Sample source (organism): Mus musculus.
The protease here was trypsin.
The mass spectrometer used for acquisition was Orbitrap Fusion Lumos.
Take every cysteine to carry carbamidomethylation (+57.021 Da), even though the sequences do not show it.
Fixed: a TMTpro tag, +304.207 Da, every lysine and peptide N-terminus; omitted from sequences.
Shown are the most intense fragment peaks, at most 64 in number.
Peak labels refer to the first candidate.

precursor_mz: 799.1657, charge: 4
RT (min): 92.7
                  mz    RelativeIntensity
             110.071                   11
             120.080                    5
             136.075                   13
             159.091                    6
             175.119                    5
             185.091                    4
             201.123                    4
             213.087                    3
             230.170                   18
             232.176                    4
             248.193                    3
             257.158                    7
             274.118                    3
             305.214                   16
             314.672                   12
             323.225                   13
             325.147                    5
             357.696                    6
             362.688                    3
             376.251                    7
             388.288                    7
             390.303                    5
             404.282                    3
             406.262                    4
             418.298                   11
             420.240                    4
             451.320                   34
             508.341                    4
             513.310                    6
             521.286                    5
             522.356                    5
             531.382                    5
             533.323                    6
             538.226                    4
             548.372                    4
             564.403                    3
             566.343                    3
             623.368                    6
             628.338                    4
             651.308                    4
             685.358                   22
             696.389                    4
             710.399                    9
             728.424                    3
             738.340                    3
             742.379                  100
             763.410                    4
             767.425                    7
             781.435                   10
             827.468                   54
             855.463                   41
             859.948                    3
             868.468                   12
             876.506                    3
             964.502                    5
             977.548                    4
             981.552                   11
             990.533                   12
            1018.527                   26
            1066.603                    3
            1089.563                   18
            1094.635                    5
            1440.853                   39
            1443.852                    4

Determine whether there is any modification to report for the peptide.
No.

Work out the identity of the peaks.
| m/z | ion |
|---|---|
| 110.071 | Imm-H |
| 136.075 | Imm-Y |
| 159.091 | Imm-W |
| 185.091 | internal SP |
| 201.123 | internal IS |
| 213.087 | internal PD |
| 257.158 | b2²⁺ |
| 274.118 | internal SW |
| 305.214 | tag ion |
| 314.672 | b3²⁺ |
| 362.688 | b5-H2O²⁺ |
| 376.251 | b1 |
| 451.320 | y1 |
| 513.310 | b2 |
| 538.226 | internal PDSTH |
| 566.343 | y2 |
| 623.368 | y3 |
| 628.338 | b3 |
| 651.308 | internal PDSTHL |
| 685.358 | b4 |
| 710.399 | y4 |
| 742.379 | b5 |
| 781.435 | y5 |
| 827.468 | a6 |
| 855.463 | b6 |
| 859.948 | y14²⁺ |
| 868.468 | y6 |
| 981.552 | y7 |
| 990.533 | a7 |
| 1018.527 | b7 |
| 1089.563 | b8 |
| 1094.635 | y8 |

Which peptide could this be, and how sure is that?
AHDGGIYAISWSPDSTHLLSASGDK
Probability: 99%
Could also be: none

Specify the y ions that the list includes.
y1, y2, y3, y4, y5, y6, y7, y8 and y14.

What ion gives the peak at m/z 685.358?
Ion: b4. m/z: 685.358. Corresponds to the first 4 residues (AHDG), charge 1+.